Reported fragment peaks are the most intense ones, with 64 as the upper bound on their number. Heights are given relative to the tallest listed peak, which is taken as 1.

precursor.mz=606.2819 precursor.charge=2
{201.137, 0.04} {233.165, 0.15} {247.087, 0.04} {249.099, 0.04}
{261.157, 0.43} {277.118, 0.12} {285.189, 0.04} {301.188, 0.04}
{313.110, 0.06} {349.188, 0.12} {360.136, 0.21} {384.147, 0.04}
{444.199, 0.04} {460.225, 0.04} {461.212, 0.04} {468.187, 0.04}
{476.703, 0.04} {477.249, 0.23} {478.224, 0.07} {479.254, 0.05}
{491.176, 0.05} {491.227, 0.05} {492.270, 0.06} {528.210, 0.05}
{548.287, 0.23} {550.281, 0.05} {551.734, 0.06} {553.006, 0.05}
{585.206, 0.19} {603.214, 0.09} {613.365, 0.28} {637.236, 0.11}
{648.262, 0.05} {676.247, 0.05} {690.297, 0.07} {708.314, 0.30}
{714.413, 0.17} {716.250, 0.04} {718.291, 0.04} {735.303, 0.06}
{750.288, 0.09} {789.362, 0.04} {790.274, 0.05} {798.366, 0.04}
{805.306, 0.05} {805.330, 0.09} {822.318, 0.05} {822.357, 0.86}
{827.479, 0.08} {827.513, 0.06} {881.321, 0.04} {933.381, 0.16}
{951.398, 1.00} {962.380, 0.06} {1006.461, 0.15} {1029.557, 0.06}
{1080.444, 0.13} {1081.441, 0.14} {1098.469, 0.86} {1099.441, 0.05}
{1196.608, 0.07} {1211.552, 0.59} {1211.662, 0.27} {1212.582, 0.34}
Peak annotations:
ion	m/z
a2	233.165
b2	261.157
int. FE	277.118
y3	349.188
y4-NH3	460.225
y4	477.249
y5	548.287
y6	708.314
b6-NH3	718.291
b6	735.303
y7-NH3	805.330
y7	822.357
y8-H2O	933.381
y8	951.398
y9-H2O	1080.444
y9-NH3	1081.441
y9	1098.469
prec	1211.552
Interpretation: IFENC[Carbamidomethyl]AQMAK [99%]
Chemical formula: C51H82N14O16S2
Precursor mass error: +1.5 ppm
Intensity explained: 60%
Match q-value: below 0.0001
Order not fixed by the main ion series: M8-K10

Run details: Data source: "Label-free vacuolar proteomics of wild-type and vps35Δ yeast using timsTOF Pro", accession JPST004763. The sample material stems from Saccharomyces cerevisiae. Sample conditions: strain: BY4741; material: isolated vacuoles; genotype: vps35 deletion; time: stationary phase. Protein cleavage by trypsin. These spectra were measured on timsTOF Pro.